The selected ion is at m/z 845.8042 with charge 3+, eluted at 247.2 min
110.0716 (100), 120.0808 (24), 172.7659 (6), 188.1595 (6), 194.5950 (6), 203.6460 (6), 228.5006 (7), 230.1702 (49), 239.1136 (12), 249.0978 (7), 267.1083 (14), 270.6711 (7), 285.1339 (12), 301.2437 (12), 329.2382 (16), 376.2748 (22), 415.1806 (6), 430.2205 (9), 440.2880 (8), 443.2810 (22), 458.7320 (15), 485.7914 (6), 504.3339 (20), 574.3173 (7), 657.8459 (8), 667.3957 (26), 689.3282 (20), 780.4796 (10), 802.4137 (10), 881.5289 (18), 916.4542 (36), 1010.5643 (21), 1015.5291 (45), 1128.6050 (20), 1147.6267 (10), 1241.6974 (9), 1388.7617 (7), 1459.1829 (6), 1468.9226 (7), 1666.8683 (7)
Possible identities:
1. [+229.1629]-VNPC[+45.9877]IGGVILFHETLYQK[+229.1629] (0.99)
Modifications: a TMT 6/10/11-plex tag on the N-terminus, methylthio (MMTS) blocking on C4 and a TMT 6/10/11-plex tag on K18
Elemental formula: C111[13C]8H189N25[15N]2O29S2
Monoisotopic mass: 2534.3795 Da
Matched intensity: 83%
Cleavages seen: 15 of 17
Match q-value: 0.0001
Organism: Oryctolagus cuniculus
Neutral mass: 2534.391 Da
Order not shown by the fragments: P3-C4
Matched peaks:
376.2748 → y1
504.3339 → y2
667.3957 → y3
780.4796 → y4
881.5289 → y5
1010.5643 → y6
1147.6267 → y7
574.3173 → y7^2
329.2382 → b1
443.2810 → b2
689.3282 → b4
802.4137 → b5
916.4542 → b7
1015.5291 → b8
1128.6050 → b9
1241.6974 → b10
1388.7617 → b11
301.2437 → a1
239.1136 → internal-HE-CO
249.0978 → internal-HE-H2O
267.1083 → internal-HE
285.1339 → internal-FH
110.0716 → imm H
120.0808 → imm F
230.1702 → tag ion

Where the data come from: The analysed material came from Oryctolagus cuniculus. The protein sample was treated with trypsin for digestion. The instrument was Q Exactive, and the fragmentation method was HCD.